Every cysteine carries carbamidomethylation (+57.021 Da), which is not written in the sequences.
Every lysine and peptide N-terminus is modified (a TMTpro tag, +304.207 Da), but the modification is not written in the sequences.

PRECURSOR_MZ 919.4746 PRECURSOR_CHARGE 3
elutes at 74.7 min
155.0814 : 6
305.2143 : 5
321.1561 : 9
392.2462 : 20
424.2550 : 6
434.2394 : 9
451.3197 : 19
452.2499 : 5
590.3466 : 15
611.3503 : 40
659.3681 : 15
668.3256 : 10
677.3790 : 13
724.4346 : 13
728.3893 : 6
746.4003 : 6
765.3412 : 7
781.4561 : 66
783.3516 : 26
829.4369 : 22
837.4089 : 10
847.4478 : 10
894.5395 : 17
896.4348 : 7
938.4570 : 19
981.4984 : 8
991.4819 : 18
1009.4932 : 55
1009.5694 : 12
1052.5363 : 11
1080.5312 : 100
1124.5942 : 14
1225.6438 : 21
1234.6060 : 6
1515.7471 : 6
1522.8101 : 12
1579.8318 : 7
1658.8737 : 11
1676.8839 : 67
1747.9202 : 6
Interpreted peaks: 155.0814 (PG internal), 305.2143 (intact tag), 392.2462 (b1), 451.3197 (y1), 452.2499 (PGPSL internal), 590.3466 (b3), 611.3503 (y2), 659.3681 (b4-H2O), 677.3790 (b4), 724.4346 (y3), 781.4561 (y4), 837.4089 (b5), 894.5395 (y5), 938.4570 (b6), 981.4984 (a7), 991.4819 (b7-H2O), 1009.4932 (b7), 1009.5694 (y6), 1052.5363 (a8), 1080.5312 (b8), 1124.5942 (y7), 1225.6438 (y8), 1234.6060 (b10), 1522.8101 (y11), 1579.8318 (y12), 1658.8737 (y13-H2O), 1676.8839 (y13), 1747.9202 (y14)
Top candidate: SPTSCTAAPGPSLTDDIGLCK
Reliability: secure, 99%
Mods: only the fixed ones; Formula: C104[13C]14H196N26[15N]4O40S2; Matched intensity: 83%; Bonds covered: 17 of 20

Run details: The sample material stems from Rattus norvegicus. Recorded for this sample: material: hippocampus; time: aged (70 weeks old at start); tmt mix: ethanol gavage and water gavage rats; fraction: 23. Digested with trypsin. Mass spectrometer: Q Exactive HF.